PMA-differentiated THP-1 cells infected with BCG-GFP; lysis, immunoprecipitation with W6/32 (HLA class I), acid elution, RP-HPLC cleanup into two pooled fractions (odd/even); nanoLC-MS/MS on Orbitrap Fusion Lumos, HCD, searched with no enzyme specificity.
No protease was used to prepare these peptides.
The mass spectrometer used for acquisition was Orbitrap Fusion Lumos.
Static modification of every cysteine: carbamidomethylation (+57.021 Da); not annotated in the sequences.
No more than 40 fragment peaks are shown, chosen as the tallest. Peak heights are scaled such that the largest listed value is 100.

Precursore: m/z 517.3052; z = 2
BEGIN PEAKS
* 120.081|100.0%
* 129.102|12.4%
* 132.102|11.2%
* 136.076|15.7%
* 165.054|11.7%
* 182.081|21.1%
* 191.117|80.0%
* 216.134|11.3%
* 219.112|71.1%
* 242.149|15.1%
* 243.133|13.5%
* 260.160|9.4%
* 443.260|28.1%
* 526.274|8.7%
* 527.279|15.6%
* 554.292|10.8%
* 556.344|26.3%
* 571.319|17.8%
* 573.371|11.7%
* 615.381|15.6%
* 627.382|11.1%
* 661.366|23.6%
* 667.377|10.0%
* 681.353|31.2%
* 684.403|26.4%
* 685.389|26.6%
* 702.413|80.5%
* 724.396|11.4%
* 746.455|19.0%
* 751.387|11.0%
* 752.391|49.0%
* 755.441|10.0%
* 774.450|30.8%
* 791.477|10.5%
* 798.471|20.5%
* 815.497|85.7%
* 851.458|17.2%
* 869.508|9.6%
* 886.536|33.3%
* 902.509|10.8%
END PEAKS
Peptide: FAISKNIQL
How sure: 99%
Modified residues: none
Calculated monoisotopic mass: 1032.5968 Da
Intensity explained: 70%
Cleavages seen: 7 of 8
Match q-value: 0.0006
Protein: Myotubularin-related protein 10 (MTMR10, Q9NXD2)
Location: 518-526
Neutral mass: 1032.596 Da
Residues whose order the peaks leave open: K5-N6
Fragment assignments: 132.102: y1 +L, 260.160: y2 +Q, 615.381: y5 +KNI, 702.413: y6 +S, 815.497: y7 +I, 886.536: y8 +A, 219.112: b2 +FA, 661.366: b6, 774.450: b7 +I, 902.509: b8 +Q, 242.149: y2-H2O, 243.133: y2-NH3, 684.403: y6-H2O, 685.389: y6-NH3, 798.471: y7-NH3, 869.508: y8-NH3, 191.117: a2, 746.455: a7, 216.134: SK internal, 443.260: ISKN internal, 120.081: F immonium